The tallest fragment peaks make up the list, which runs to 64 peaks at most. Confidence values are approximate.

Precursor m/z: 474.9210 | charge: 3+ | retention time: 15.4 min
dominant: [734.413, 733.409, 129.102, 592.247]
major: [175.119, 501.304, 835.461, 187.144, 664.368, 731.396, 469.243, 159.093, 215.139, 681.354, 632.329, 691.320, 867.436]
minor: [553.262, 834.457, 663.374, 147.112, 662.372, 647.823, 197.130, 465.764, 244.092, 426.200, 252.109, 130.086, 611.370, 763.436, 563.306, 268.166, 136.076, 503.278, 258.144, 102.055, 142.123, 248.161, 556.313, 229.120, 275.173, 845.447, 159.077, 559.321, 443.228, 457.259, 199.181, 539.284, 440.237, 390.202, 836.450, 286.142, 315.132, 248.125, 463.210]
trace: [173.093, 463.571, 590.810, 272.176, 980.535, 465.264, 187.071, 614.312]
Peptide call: KNEAIWKENYK
Probability correct: 0.99
Mods: none
Chemical formula: C65H99N17O19
Theoretical neutral mass: 1421.7303 Da
Share of listed intensity explained: 27%
Cleavages seen: 7 of 10
Protein match: Arsenate reductase (Celly_2712, F0RAG6)
Protein's organism: Cellulophaga lytica
Peak assignments: 102.06 (immonium E), 129.10 (y1-H2O+), 130.09 (y1-NH3+), 136.08 (immonium Y), 147.11 (y1+), 159.09 (immonium W), 315.13 (NEA internal), 426.20 (b4-NH3+), 443.23 (b4+), 469.24 (precursor-NH3+++), 539.28 (b5-NH3+), 553.26 (y4+), 556.31 (b5+), 590.81 (y9++), 647.82 (y10++), 681.35 (y5+), 867.44 (y6+), 980.54 (y7+)
Probable second peptide in the scan: ADVYPSAVK (2+, m/z 475.26): 187.07 (b2+), 286.14 (b3+), 501.30 (y5+), 664.37 (y6+), 763.44 (y7+)

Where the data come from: Species in the dataset: Cellulophaga lytica and Pseudosulfitobacter pseudonitzschiae. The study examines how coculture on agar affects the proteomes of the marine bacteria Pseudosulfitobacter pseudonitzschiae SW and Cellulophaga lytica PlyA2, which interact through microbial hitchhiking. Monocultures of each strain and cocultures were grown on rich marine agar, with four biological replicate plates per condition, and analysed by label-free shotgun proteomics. The sample: material: cells from agar colonies; medium: RMAR agar (1.2% agar). The protease used was trypsin. Instrument: Orbitrap Exploris 480 (fragmentation by HCD).